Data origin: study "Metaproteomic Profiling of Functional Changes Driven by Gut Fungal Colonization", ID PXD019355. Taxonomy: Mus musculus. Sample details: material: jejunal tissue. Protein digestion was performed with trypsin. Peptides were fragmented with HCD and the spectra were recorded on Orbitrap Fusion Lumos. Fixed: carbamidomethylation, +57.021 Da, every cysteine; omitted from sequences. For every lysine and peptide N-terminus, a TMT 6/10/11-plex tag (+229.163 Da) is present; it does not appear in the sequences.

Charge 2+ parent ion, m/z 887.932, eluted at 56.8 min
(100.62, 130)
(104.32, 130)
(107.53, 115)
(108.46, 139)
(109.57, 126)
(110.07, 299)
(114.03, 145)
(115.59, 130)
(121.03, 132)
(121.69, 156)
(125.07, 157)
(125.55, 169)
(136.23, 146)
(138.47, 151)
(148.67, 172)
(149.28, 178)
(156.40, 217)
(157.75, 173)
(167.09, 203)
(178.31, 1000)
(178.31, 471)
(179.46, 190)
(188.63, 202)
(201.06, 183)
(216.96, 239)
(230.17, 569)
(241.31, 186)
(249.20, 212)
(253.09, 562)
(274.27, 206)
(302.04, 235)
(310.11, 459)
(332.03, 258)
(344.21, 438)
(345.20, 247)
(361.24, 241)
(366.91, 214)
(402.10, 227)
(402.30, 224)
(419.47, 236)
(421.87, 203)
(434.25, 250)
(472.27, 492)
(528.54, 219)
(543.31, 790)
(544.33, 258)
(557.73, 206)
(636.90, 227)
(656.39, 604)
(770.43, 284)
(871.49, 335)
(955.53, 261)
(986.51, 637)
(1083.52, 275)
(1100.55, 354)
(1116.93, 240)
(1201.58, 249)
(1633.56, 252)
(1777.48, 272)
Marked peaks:
b(1) +N	344.21
b(2) +Q	472.27
b(3) +A	543.31
b(4) +L	656.39
b(5) +N	770.43
b(6) +T	871.49
b(7) +D	986.51
b(8) +N	1100.55
b(8)-17	1083.52
internal GHD	310.11
immonium H	110.07
tag ion	230.17
Putative peptide: NQALNTDNYGHDLA
Probability: 99%
PTMs: only the fixed ones
Chemical formula: C72[13C]4H116N21[15N]O27
Theoretical neutral mass: 1773.8485 Da
Cleavages seen: 8 of 13
Protein: Spectrin alpha chain, non-erythrocytic 1 (Sptan1, P16546)
Residues: 1253-1266
Protein's organism: Mus musculus
Specificity: one end was not made by the enzyme
Residues whose order the peaks leave open: Y9-A14